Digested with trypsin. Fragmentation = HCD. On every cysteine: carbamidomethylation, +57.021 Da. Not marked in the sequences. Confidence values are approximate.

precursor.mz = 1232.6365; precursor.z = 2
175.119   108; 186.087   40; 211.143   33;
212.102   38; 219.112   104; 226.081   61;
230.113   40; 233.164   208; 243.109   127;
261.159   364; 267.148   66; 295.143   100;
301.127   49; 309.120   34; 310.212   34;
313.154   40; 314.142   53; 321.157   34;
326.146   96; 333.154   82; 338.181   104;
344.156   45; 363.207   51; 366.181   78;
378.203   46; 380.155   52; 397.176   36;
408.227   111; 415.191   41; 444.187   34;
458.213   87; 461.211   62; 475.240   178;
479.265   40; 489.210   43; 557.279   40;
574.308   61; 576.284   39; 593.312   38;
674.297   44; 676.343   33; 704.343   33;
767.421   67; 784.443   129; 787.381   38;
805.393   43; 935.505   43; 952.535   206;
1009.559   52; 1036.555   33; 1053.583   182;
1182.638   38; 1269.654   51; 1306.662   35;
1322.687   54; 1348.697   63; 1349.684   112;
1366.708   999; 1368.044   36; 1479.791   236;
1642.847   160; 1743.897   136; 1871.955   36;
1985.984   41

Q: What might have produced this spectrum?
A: IFFANQTYLPSETPAPLVHYR (confident, 99%)

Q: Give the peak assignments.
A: 175.119 (y1); 338.181 (y2); 475.240 (y3); 574.308 (y4); 784.443 (y6); 952.535 (y8); 1053.583 (y9); 1269.654 (y11); 1366.708 (y12); 1479.791 (y13); 1642.847 (y14); 1743.897 (y15); 1871.955 (y16); 1985.984 (y17); 261.159 (b2); 408.227 (b3); 479.265 (b4); 593.312 (b5); 321.157 (y2-NH3); 458.213 (y3-NH3); 557.279 (y4-NH3); 767.421 (y6-NH3); 935.505 (y8-NH3); 1036.555 (y9-NH3); 1348.697 (y12-H2O); 1349.684 (y12-NH3); 576.284 (b5-NH3); 704.343 (b6-NH3); 805.393 (b7-NH3); 233.164 (a2); 186.087 (int. AN); 211.143 (int. LP); 212.102 (int. QT-H2O); 219.112 (int. FA); 230.113 (int. QT); 243.109 (int. NQ); 267.148 (int. FF-CO); 295.143 (int. FF); 301.127 (int. HY); 310.212 (int. PLV); 314.142 (int. ANQ); 326.146 (int. NQT-H2O); 333.154 (int. FAN); 344.156 (int. NQT); 366.181 (int. FFA); 378.203 (int. TYL); 415.191 (int. ANQT); 461.211 (int. FANQ)